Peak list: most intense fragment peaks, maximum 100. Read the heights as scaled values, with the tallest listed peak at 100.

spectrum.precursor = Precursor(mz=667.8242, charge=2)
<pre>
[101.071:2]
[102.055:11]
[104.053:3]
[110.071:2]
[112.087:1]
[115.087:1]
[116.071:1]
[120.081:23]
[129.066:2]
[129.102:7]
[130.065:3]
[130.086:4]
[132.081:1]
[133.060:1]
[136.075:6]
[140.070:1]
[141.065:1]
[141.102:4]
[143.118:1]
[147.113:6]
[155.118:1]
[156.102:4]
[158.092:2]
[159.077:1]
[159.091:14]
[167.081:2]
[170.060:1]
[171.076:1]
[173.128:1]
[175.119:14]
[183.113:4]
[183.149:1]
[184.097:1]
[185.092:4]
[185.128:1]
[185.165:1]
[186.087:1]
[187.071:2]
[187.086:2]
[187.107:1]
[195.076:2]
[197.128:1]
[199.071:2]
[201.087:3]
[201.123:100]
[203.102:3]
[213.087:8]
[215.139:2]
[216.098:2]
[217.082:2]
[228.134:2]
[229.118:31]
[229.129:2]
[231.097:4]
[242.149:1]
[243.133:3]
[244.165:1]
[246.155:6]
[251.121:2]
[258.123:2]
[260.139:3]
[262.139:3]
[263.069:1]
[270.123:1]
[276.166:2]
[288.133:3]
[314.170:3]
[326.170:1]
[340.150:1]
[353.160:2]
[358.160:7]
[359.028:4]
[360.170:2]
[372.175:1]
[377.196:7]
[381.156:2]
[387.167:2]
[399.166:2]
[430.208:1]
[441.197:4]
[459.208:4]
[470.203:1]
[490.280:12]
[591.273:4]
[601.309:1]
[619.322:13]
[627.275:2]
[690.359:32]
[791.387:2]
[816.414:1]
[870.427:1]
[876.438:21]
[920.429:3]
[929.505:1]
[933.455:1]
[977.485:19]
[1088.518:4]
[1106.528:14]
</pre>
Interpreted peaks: 175.119 [y1 +R], 246.155 [y2 +A], 377.196 [y3 +M], 490.280 [y4 +I], 619.322 [y5 +E], 690.359 [y6 +A], 876.438 [y7 +W], 977.485 [y8 +T], 1106.528 [y9 +E], 229.118 [b2 +DI], 358.160 [b3 +E], 459.208 [b4 +T], 158.092 [y1-NH3], 229.129 [y2-NH3], 360.170 [y3-NH3], 601.309 [y5-H2O], 430.208 [y7-NH3 2+], 1088.518 [y9-H2O], 340.150 [b3-H2O], 441.197 [b4-H2O], 627.275 [b5-H2O], 201.123 [a2], 201.087 [int(AE)], 203.102 [int(ET-CO)], 213.087 [int(ET-H2O)], 215.139 [int(IE-CO)], 231.097 [int(ET)], 243.133 [int(IE)], 258.123 [int(WA)], 260.139 [int(TW-CO)], 270.123 [int(TW-H2O)], 288.133 [int(TW)], 314.170 [int(AEI)], 387.167 [int(WAE)], 102.055 [immonium E], 104.053 [immonium M], 112.087 [immonium R-NH3], 159.091 [immonium W]
Peptide: DIETWAEIMAR (almost certain, 99%)
Molecular formula: C58H91N15O19S
Calculated mass: 1333.6336 Da
Mass error: +0.2 ppm
Bond coverage: 9 of 10
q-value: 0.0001
Protein match: Phenylacetate-coenzyme A ligase (paaK, L7VIC2)
Protein positions: 107-117
Order not shown by the fragments: D1-I2

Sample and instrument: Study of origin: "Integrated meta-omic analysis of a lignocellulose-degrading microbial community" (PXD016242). Recorded for this sample: organism: SEM1b microbial consortium (Ruminiclostridium thermocellum, Coprothermobacter proteolyticus, Methanothermobacter thermautotrophicus and others); material: cells from culture; medium: spruce cellulose medium; time: 18 h. The digesting enzyme was trypsin. The instrument in this experiment was Q Exactive; ions were fragmented by HCD.